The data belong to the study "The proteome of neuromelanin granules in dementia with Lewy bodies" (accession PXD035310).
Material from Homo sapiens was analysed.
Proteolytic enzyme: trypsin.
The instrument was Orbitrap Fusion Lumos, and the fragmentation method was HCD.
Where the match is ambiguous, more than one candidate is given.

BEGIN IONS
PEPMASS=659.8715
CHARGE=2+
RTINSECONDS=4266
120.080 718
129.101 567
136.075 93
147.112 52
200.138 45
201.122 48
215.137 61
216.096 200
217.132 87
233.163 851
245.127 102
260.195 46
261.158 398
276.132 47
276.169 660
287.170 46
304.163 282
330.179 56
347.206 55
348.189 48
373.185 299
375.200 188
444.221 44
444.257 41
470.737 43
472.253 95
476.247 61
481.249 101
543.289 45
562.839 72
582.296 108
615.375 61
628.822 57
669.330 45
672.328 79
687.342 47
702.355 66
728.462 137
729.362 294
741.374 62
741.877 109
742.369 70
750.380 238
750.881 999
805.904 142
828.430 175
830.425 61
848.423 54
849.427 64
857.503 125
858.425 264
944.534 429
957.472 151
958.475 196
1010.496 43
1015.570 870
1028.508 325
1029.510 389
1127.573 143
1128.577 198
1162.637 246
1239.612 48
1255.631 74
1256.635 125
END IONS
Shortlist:
  (cam)-VFASELNAGIIK: 0.80
  anything else: 0.20
Neutral mass: 1317.728 Da
What each peak is: 120.080 imm(F) | 129.101 a1 | 147.112 y1 | 260.195 y2 | 276.169 a2 | 304.163 b2 | 347.206 a3 | 375.200 b3 | 444.221 b4-H2O | 615.375 y6 | 728.462 y7 | 857.503 y8 | 944.534 y9 | 1015.570 y10 | 1162.637 y11